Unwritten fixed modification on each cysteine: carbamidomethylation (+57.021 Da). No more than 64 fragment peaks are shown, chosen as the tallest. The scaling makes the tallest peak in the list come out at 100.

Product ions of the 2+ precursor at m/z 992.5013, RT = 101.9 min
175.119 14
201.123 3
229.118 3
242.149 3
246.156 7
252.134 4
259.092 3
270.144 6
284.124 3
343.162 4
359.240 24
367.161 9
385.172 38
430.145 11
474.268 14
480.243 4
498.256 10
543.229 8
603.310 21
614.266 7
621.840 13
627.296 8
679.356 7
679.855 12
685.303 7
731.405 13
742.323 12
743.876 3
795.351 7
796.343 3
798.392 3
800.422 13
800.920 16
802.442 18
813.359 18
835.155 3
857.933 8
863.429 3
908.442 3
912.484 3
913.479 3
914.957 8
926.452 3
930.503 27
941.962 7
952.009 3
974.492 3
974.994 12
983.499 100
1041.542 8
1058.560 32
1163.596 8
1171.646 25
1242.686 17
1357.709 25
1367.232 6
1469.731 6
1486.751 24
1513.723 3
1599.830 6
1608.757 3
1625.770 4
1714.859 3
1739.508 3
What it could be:
  [Acetyl]-LNDLEDALQQAKEDLAR | 99%
Modified residues: acetylation on the N-terminus
Formula: C83H138N24O32
Precursor error: -1.4 ppm
Explained intensity: 87%
Backbone bonds with an ion: 16 of 16
Protein's organism: Homo sapiens
Peak annotations: 175.119 (y1), 246.156 (y2), 359.240 (y3), 474.268 (y4), 603.310 (y5), 731.405 (y6), 802.442 (y7), 930.503 (y8), 1058.560 (y9), 1171.646 (y10), 1242.686 (y11), 621.840 (y11++), 1357.709 (y12), 679.356 (y12++), 1486.751 (y13), 743.876 (y13++), 1599.830 (y14), 800.422 (y14++), 1714.859 (y15), 857.933 (y15++), 914.957 (y16++), 270.144 (b2), 385.172 (b3), 498.256 (b4), 627.296 (b5), 742.323 (b6), 813.359 (b7), 926.452 (b8), 1625.770 (b14), 912.484 (y8-H2O), 913.479 (y8-NH3), 1041.542 (y9-NH3), 1469.731 (y13-NH3), 252.134 (b2-H2O), 367.161 (b3-H2O), 480.243 (b4-H2O), 795.351 (b7-H2O), 796.343 (b7-NH3), 908.442 (b8-H2O), 1608.757 (b14-NH3), 242.149 (a2), 983.499 (precursor-H2O++), 201.123 (DL-CO internal), 229.118 (DL internal), 343.162 (NDL internal), 679.855 (y12++ M+1), 800.920 (y14++ M+1)

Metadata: Sample species: Homo sapiens. Sample details: strain: A549; material: cells; treatment: TNF-alpha; extract: FLAG-TNF receptor complex pull-down, in-gel digestion; method: SILAC labelling; fraction: 5. Cleavage enzyme: trypsin. The spectra were recorded with HCD fragmentation.